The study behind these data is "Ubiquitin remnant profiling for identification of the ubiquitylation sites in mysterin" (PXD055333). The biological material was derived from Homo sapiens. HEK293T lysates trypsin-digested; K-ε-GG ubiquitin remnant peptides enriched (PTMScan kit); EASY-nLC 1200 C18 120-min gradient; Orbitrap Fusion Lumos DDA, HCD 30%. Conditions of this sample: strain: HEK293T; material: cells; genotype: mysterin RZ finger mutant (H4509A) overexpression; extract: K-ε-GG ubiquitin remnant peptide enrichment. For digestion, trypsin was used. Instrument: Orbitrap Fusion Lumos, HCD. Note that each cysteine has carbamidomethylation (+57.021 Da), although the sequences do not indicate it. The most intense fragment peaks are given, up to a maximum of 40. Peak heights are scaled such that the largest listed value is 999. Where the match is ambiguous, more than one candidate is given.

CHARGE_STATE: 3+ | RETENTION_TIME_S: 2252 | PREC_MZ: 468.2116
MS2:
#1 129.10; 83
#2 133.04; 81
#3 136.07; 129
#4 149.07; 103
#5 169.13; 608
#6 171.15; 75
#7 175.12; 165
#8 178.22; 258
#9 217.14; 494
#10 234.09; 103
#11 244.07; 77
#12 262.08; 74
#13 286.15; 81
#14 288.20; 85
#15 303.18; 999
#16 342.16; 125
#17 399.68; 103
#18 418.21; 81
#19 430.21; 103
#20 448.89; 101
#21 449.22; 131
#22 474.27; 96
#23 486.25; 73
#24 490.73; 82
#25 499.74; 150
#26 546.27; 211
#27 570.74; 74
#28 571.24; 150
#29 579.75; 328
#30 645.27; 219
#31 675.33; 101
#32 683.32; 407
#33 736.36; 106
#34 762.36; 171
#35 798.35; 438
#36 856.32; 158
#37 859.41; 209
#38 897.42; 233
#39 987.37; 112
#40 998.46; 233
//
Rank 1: IMCTVDHQDQR
Probability correct: 0.99
Other possibilities: none
Mods: only the fixed ones | Molecular formula: C55H91N19O20S2 | Precursor error: +0.0 ppm | Explained intensity: 65% | Bonds covered: 10 of 10 | Protein match: E3 ubiquitin-protein ligase RNF213 (RNF213, Q63HN8) | Residues: 1323-1333 | Taxon: Homo sapiens | Residues the ladder does not order: none
Assignments: [(133.04, "immonium C(cam)"), (175.12, "y1"), (217.14, "a2"), (234.09, "int(CT-CO)"), (244.07, "int(CT-H2O)"), (262.08, "int(CT)"), (286.15, "y2-NH3"), (303.18, "y2"), (342.16, "y5 2+"), (399.68, "y6 2+"), (418.21, "y3"), (490.73, "y8-H2O 2+"), (499.74, "y8 2+"), (546.27, "y4"), (570.74, "y9-H2O 2+"), (571.24, "y9-NH3 2+"), (579.75, "y9 2+"), (645.27, "y10 2+"), (683.32, "y5"), (798.35, "y6"), (897.42, "y7"), (998.46, "y8")]